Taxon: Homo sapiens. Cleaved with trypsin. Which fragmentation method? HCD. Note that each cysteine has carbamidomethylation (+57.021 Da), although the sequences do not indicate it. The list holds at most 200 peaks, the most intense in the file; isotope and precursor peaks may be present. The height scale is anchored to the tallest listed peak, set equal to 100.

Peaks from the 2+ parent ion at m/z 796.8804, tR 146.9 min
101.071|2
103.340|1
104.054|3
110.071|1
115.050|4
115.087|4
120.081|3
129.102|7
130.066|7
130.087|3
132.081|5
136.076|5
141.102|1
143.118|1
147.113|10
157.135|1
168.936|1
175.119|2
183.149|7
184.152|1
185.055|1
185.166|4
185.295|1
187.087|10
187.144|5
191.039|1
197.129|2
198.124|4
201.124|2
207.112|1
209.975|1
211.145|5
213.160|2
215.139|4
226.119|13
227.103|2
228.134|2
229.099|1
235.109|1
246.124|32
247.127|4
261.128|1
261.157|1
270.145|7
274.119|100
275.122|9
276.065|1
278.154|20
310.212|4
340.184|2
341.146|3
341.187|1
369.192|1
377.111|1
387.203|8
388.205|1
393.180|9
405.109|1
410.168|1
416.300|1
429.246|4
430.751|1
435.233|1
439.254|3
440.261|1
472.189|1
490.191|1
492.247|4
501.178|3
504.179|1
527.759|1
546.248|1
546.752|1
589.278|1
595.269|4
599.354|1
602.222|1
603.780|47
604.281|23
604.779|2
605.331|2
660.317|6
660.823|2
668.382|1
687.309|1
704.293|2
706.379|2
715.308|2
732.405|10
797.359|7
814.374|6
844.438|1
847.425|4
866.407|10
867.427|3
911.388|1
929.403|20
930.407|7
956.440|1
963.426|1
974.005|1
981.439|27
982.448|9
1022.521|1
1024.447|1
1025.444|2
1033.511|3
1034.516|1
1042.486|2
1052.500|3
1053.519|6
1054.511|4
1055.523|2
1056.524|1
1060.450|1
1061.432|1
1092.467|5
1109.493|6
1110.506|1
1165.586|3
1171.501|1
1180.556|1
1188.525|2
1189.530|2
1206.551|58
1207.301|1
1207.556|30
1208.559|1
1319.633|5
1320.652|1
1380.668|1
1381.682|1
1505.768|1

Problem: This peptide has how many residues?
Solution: Peptide length = 13 residues.

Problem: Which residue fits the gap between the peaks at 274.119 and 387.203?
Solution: A gap of 113.084 fits leucine or isoleucine (L/I), residue mass 113.084.

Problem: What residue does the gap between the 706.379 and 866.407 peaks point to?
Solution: It works out to 160.028, which fits cysteine (C) with carbamidomethylation (residue mass 160.031).

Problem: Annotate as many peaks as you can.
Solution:
- y1, 147.113
- y2, 278.154
- y3, 393.180
- y4, 492.247
- y5, 605.331
- y6, 706.379
- y7, 866.407
- y8, 981.439
- y9, 1109.493
- y10, 1206.551
- y10 2+, 603.780
- y11, 1319.633
- y11 2+, 660.317
- b2, 274.119
- b3, 387.203
- y1-H2O, 129.102
- y1-NH3, 130.087
- y2-NH3, 261.128
- y8-H2O, 963.426
- y9-NH3, 1092.467
- y9-H2O 2+, 546.248
- y10-H2O, 1188.525
- y10-NH3 2+, 595.269
- b3-H2O, 369.192
- a2, 246.124
- int(LP-CO), 183.149
- int(LV-CO), 185.166
- int(TL-CO), 187.144
- int(TL-H2O), 197.129
- int(PQ-CO), 198.124
- int(LP), 211.145
- int(LV), 213.160
- int(TL), 215.139
- int(PQ), 226.119
- int(N[+0.9840]C), 276.065
- int(PQN[+0.9840]), 341.146
- int(N[+0.9840]CT), 377.111
- int(PQN[+0.9840]C), 501.178
- int(PQN[+0.9840]CT), 602.222
- int(PQN[+0.9840]CTL), 715.308
- imm. Q, 101.071
- imm. M, 104.054
- int(LP-CO) M+1, 184.152
- a2 M+1, 247.127
- b2 M+1, 275.122
- b3 M+1, 388.205
- y9-H2O 2+ M+1, 546.752
- y10 2+ M+1, 604.281
- y10 2+ M+2, 604.779
- y11 2+ M+1, 660.823
- y8 M+1, 982.448
- y9 M+1, 1110.506
- y10-H2O M+1, 1189.530
- y10 M+1, 1207.556
- y10 M+2, 1208.559

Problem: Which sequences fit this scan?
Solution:
1. SWLPQN[+0.9840]CTLVDMK 99%

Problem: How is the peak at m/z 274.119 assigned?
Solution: Peak m/z 274.119 -> b2: the first 2 residues (SW), charge 1+.

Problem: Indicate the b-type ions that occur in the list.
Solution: b2 and b3.